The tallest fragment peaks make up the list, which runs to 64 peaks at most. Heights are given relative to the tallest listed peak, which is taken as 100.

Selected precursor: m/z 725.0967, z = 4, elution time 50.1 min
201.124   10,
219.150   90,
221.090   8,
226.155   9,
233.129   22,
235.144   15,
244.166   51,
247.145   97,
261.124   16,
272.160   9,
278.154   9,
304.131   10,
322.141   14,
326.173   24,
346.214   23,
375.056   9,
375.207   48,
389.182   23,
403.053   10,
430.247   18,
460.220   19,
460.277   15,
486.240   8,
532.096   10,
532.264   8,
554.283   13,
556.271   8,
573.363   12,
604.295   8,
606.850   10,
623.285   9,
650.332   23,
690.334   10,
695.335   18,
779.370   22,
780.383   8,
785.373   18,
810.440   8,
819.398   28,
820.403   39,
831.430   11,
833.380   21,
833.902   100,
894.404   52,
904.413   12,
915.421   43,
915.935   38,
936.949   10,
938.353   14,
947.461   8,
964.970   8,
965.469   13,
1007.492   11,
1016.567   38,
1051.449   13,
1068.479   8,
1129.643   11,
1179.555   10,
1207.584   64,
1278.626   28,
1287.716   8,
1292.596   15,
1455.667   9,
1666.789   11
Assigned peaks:
- 244.166: y2
- 430.247: y3
- 650.332: y5
- 779.370: y6
- 894.404: y7
- 1007.492: y8
- 201.124: b2
- 532.264: b4
- 1051.449: b8
- 1179.555: b9
- 226.155: y2-18
- 936.949: b16-18(2+)
Suggested sequence: LSH(cam)HMC(cam)DLKPLDLDGTLDEGYWPK (confidence 15%); else LSHH(cam)MC(cam)DLKPLDLDGTLDEGYWPK (confidence 15%); else (cam)-LSHHMC(cam)DLKPLDLDGTLDEGYWPK (confidence 5%)

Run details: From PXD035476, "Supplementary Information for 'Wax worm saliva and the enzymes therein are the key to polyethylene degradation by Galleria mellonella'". Species: Galleria mellonella. Sample conditions: material: saliva; time: larva; medium: beeswax. Cleaved with trypsin. Data were collected on Q Exactive HF.